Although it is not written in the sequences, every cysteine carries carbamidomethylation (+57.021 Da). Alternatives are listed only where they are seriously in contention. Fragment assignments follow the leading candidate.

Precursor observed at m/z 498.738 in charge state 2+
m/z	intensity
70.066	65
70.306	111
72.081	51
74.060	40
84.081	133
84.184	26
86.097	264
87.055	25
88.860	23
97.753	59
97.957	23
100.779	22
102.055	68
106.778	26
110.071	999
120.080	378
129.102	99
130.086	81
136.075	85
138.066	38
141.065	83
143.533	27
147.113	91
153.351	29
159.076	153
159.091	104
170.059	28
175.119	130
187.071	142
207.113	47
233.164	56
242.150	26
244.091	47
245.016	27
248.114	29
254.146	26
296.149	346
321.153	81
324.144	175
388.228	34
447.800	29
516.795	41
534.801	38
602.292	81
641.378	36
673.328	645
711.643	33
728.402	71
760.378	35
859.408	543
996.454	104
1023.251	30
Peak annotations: imm. T (74.060); imm. H (110.071); imm. Y (136.075); imm. W (159.091); y1 (175.119); a2 (296.149); y2-NH3 (321.153); b2 (324.144); y4 (602.292); y5 (673.328); y6 (859.408)
Top hit: HWATYYR
ID confidence: 98%
Modified residues: none | Elemental formula: C48H61N13O11 | Calculated mass: 995.4613 Da | Cleavages seen: 4 of 6 | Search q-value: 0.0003 | Measured neutral mass: 995.461 Da | Residues the ladder does not order: T4-Y6

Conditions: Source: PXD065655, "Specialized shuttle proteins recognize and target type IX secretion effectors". The biological material was derived from Flavobacterium johnsoniae. The sample: strain: CJ1827 (streptomycin-resistant derivative of ATCC 17061); material: cell lysate; medium: Casitone Yeast Extract (CYE); extract: anti-GFP co-immunoprecipitation after DSSO cross-linking. Proteolysis was carried out with trypsin. Source instrument: Q Exactive Plus. Multiply charged fragments may be listed at their singly charged m/z, since the data were charge-deconvoluted.